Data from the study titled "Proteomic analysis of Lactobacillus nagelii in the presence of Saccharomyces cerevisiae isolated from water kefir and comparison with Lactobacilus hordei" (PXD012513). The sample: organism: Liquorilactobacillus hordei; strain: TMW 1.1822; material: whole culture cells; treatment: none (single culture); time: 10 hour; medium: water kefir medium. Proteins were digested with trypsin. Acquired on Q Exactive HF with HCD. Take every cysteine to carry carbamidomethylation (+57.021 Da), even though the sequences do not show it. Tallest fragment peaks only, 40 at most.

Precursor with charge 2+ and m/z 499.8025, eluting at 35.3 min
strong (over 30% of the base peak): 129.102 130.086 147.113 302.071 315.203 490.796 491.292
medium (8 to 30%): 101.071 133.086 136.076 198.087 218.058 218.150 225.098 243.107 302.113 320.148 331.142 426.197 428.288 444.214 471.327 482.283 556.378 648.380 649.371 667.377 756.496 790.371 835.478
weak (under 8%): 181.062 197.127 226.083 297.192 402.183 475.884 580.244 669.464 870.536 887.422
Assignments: y1+ 147.113, y2+ 218.150, y3+ 315.203, y4+ 428.288, y5+ 556.378, y6+ 669.464, y7+ 756.496, y8+ 870.536, b2+ 243.107, y1-H2O+ 129.102, y1-NH3+ 130.086, y3-H2O+ 297.192, b2-H2O+ 225.098, b2-NH3+ 226.083, b4-NH3+ 426.197, b6-NH3+ 667.377, b8-NH3+ 835.478, a1+ 101.071, parent-H2O++ 490.796, parent-NH3++ 491.292
Assignment: QNSIKIPAK
Match confidence: 99%
Modified residues: none
Calculated mass: 997.5920 Da
Error: -1.6 ppm
Explained intensity: 68%
Backbone bonds with an ion: 8 of 8
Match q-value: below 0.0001
Source protein: Probable manganese-dependent inorganic pyrophosphatase (ppaC, A0A3Q8CYC6)
Measured neutral mass: 997.590 Da